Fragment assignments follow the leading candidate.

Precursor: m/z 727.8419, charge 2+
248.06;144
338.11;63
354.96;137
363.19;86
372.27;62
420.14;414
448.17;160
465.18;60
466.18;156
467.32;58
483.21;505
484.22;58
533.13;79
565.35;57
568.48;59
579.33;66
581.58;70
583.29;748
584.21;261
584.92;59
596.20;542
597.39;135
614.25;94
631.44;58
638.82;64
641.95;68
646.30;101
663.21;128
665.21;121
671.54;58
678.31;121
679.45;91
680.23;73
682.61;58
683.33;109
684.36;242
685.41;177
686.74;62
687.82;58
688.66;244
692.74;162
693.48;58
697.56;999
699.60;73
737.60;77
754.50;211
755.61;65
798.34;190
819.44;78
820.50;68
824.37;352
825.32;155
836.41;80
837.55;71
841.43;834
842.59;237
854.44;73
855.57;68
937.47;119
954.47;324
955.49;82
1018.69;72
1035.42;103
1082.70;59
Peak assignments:
  248.06 y2 +TK
  363.19 y3 +D
  420.14 y4 +G
  583.29 y5 +Y
  754.50 y6 +K[Carbamyl]
  841.43 y7 +S
  954.47 y8 +L
  1082.70 y9 +Q
  614.25 b5
  1035.42 b8 +SK[Carbamyl]Y
  565.35 y5-H2O
  824.37 y7-NH3
  937.47 y8-NH3
  354.96 b3-H2O
  483.21 b4-H2O
  596.20 b5-H2O
  683.33 b6-H2O
  684.36 b6-NH3
  854.44 b7-H2O
  584.21 y5 iso1
  755.61 y6 iso1
  825.32 y7-NH3 iso1
  842.59 y7 iso1
  955.49 y8 iso1
Proposed sequence: ENEQLSK[Carbamyl]YGDTK (fairly high)
Modifications: carbamylation on K7; Share of listed intensity explained: 57%; Observed mass: 1453.669 Da; Residues the ladder does not order: E1-E3, T11-K12

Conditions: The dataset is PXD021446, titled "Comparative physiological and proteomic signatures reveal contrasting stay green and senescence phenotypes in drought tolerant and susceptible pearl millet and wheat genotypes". Organisms in this study: Triticum aestivum and [Pennisetum] glaucum subsp. monodii. Sample details: extract: total protein, SDS-PAGE pre-fractionated, in-gel tryptic digest. The protein sample was treated with trypsin for digestion. Setup: LTQ Orbitrap Elite, CID. MS2 resolution: low (0.5 m/z tolerance).